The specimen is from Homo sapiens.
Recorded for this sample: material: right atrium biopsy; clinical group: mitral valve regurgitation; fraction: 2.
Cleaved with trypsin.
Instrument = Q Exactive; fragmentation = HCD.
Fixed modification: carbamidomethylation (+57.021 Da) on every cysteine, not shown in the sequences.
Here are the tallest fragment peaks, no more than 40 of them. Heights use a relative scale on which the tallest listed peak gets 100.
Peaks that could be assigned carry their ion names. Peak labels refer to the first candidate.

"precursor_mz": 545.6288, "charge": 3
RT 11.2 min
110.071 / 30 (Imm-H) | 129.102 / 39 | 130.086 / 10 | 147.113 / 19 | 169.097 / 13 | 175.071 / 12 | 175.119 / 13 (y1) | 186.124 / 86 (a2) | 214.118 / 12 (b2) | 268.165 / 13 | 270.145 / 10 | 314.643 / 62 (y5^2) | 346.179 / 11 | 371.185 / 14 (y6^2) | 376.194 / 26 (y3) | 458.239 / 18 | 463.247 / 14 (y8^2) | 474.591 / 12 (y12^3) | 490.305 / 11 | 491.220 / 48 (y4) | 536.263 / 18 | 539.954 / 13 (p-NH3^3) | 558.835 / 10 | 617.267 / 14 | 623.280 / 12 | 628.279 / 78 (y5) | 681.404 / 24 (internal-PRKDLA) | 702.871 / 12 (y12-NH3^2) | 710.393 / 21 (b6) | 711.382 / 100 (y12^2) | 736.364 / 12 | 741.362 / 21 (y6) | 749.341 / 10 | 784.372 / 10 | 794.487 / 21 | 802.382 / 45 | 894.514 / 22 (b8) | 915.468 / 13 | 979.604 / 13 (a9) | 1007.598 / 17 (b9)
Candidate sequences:
- NVPRKDLAIHDNSR: almost certain, 99%
Molecular formula: C68H115N25O22 | Precursor mass error: -0.2 ppm | Explained intensity: 66% | Bonds covered: 7 of 13 | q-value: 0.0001 | Source protein: Protein unc-45 homolog B (UNC45B, Q8IWX7) | Neutral mass: 1633.865 Da